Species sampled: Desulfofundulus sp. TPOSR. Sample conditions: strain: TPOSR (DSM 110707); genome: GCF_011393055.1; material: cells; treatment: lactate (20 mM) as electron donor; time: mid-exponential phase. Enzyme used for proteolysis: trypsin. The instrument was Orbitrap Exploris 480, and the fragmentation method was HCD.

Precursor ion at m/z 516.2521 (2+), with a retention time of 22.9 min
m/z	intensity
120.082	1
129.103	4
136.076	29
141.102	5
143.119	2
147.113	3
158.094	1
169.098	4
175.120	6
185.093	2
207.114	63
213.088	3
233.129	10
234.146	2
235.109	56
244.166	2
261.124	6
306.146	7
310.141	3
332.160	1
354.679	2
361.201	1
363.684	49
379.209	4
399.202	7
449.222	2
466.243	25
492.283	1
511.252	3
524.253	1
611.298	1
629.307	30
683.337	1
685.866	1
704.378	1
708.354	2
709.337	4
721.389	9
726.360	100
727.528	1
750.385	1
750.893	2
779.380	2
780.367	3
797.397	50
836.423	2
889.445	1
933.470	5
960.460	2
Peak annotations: y1 175.120; y3 379.209; y4 466.243; y5 629.307; y6 726.360; y6++ 363.684; y7 797.397; y7++ 399.202; y8 960.460; b2 235.109; b3 306.146; y1-NH3 158.094; y3-H2O 361.201; y5-H2O 611.298; y6-H2O 708.354; y6-NH3 709.337; y6-H2O++ 354.679; y7-H2O 779.380; y7-NH3 780.367; a2 207.114; internal-AP-CO 141.102; internal-AP 169.098; internal-PY-CO 233.129; internal-PY 261.124; internal-YAP 332.160; imm. F 120.082; imm. Y 136.076
Possible peptides:
1. AYAPYSGFR [confident]
Modifications: none | Elemental formula: C49H66N12O13 | Monoisotopic mass: 1030.4872 Da | Mass error: +2.3 ppm | Backbone bonds with an ion: 7 of 8 | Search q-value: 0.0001 | Protein match: Cytidine deaminase (SAMN02745219_00050, A0A1M6A967) | Position in protein: 25-33 | Stretches of unproven order: G7-F8